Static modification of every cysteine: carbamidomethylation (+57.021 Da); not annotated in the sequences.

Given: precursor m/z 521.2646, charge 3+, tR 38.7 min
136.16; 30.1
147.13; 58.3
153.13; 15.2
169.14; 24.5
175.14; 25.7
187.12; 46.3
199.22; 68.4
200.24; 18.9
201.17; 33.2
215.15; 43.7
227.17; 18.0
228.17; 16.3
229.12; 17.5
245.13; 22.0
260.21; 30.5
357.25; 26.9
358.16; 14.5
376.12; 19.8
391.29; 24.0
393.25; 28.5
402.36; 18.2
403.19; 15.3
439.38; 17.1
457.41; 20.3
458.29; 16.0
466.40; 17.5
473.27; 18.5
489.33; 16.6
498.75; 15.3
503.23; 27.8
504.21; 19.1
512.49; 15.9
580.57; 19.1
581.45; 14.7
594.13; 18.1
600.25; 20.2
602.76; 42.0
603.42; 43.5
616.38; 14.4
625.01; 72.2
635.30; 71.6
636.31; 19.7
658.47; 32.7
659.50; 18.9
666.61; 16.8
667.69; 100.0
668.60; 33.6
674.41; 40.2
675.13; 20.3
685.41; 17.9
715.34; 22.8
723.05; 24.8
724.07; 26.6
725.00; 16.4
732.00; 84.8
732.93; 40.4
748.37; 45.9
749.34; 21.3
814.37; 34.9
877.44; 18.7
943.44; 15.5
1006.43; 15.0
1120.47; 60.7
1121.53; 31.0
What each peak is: 147.13 is y1 | 187.12 is a2 | 215.15 is b2 | 260.21 is y2 | 391.29 is y3 | 439.38 is y7(2+) | 503.23 is y4-NH3 | 625.01 is y10(2+) | 635.30 is y5 | 636.31 is y5 13C | 674.41 is y11(2+) | 685.41 is b6 | 732.00 is y12(2+) | 748.37 is y6 | 749.34 is y6 13C | 814.37 is b7 | 877.44 is y7 | 1006.43 is y8 | 1120.47 is y9 | 1121.53 is y9 13C
Candidate peptides:
1. VN(deam)VKNEEIDEMIK	0.99
Chemical formula: C66H112N16O25S; Error: +0.9 ppm; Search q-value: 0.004; Source protein: Myosin regulatory light chain 2, ventricular/cardiac muscle isoform (MYL2, P10916); Position in protein: 59-71; Species: Homo sapiens

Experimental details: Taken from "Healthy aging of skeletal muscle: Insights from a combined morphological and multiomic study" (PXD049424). Derived from Homo sapiens. Sample conditions: material: skeletal muscle biopsy; clinical group: healthy (no neuromuscular disorder); extract: whole tissue protein lysate, tryptic digest. The sample was digested using trypsin. The instrument was Orbitrap Fusion Lumos, and the fragmentation method was HCD. Fragments were measured at unit resolution, so match them within 0.5 m/z.